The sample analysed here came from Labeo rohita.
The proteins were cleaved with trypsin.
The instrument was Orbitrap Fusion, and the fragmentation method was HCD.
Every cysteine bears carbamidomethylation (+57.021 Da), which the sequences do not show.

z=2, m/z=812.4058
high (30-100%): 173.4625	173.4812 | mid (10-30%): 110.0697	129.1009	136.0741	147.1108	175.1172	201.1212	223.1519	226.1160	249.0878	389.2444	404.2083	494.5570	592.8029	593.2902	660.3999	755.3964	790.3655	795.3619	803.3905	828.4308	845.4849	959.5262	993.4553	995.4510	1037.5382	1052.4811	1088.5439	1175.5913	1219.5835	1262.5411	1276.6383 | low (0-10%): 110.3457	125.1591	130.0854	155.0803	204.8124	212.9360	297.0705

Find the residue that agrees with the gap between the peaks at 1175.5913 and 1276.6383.
The difference is 101.0470, which corresponds to threonine (T), residue mass 101.0477.

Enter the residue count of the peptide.
15 residues.

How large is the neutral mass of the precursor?
It is 1622.797 Da, since (m/z − 1.00728) × 2 gives that value.

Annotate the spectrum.
175.1172: y1
201.1212: b2
389.2444: y3
660.3999: y6
803.3905: precursor-18(2+)
845.4849: y8
959.5262: y9
1088.5439: y10
1175.5913: y11
1276.6383: y12

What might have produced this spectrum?
VTM(+15.99)TSENGQGTLTIR
Probability correct: 99%
Other possibilities: -

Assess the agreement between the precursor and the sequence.
The theoretical value, m/z 812.4040, yields a relative error of +2.3 ppm.

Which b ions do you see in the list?
b2.

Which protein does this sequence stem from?
Basement membrane-specific heparan sulfate proteoglycan core protein (H4Q32_015702, A0ABQ8LG78), residues 315 to 329.